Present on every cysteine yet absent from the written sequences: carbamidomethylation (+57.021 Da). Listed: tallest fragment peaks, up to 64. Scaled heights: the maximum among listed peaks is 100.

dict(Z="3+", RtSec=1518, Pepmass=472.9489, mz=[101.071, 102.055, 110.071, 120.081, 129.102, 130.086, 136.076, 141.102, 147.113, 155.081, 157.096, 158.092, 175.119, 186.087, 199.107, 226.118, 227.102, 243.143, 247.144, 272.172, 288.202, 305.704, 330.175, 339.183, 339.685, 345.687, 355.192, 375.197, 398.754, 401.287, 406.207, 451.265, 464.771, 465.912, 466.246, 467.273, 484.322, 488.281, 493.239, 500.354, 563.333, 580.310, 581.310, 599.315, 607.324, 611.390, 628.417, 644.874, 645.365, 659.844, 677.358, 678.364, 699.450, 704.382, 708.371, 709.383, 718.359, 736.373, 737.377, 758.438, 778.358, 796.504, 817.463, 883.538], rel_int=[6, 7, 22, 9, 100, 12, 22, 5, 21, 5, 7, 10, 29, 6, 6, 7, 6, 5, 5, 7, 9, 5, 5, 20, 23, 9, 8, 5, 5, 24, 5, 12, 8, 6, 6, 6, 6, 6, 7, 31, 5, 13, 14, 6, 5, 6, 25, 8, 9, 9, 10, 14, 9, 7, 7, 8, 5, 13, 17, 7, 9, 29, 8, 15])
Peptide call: KYNKSPAQVLIR
Posterior probability: 0.99
Alternatives: none found
PTMs: none
Formula: C64H109N19O17
Precursor error: -0.0 ppm
Matched intensity: 34%
Cleavages seen: 11 of 11
From protein: NADP-dependent oxidoreductase domain-containing protein (A0A7M6UVA9)
Organism: Nasonia vitripennis
Peak identities: 101.071 -> Q immonium | 136.076 -> Y immonium | 158.092 -> y(1)-NH3 | 175.119 -> y(1) | 288.202 -> y(2) | 330.175 -> internal-NKS | 398.754 -> y(7) 2+ | 401.287 -> y(3) | 406.207 -> b(3) | 467.273 -> parent-NH3 3+ | 493.239 -> internal-YNKS | 500.354 -> y(4) | 563.333 -> y(10) 2+ | 611.390 -> y(5)-NH3 | 628.417 -> y(5) | 644.874 -> y(11) 2+ | 699.450 -> y(6) | 796.504 -> y(7) | 883.538 -> y(8)
Probably mixed in: EALREHPELYR/3 at m/z 471.58, with 451.265 -> y(3) | 580.310 -> y(4) | 599.315 -> b(5) | 677.358 -> y(5) | 736.373 -> b(6)

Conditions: Sample origin: Nasonia vitripennis. Protease: trypsin. Acquisition was done on Q Exactive HF.